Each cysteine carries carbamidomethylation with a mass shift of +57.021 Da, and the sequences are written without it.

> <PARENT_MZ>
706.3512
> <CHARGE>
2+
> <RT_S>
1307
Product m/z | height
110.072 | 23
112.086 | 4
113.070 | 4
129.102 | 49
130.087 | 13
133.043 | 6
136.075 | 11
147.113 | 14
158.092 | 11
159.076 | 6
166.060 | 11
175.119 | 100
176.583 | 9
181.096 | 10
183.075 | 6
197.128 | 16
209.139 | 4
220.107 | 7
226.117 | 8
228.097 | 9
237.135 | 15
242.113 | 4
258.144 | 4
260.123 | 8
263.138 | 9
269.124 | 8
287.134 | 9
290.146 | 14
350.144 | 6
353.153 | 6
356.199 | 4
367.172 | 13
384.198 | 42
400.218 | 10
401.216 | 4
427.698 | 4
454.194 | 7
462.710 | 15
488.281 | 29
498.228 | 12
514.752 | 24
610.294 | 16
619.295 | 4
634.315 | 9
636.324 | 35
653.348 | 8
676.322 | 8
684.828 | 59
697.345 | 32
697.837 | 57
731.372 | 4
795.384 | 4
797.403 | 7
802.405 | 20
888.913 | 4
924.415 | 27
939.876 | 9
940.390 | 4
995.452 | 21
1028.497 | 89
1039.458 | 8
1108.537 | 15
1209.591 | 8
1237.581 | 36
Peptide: [Delta:H(2)C(2)]-NSRPEANEALER (70%)
Peak annotations: y1 175.119; y9 1028.497; prec-NH3 2+ 697.837; b3 384.198; b11 1237.581; y11 2+ 636.324; prec-H2O 2+ 697.345; y4 488.281; b8 924.415; y9 2+ 514.752; b9 995.452; y7 802.405; b5 610.294; b8 2+ 462.710; b10 1108.537; b3-NH3 367.172; b9 2+ 498.228; y1-NH3 158.092; y3-NH3 400.218; y2-NH3 287.134; b2 228.097; a11 1209.591; b8-NH3 2+ 454.194; immonium R-NH3 112.086; y6 731.372; a3 356.199; a1 113.070; b11 2+ 619.295

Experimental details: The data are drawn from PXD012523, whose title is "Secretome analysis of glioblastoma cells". The sample is from Homo sapiens. Sample conditions: strain: LN308 glioblastoma cell line; material: conditioned medium (secretome); medium: serum-free DMEM; extract: ethanol-precipitated proteins, tryptic digest. Digestion protease: trypsin. Fragmentation: HCD; instrument: Q Exactive.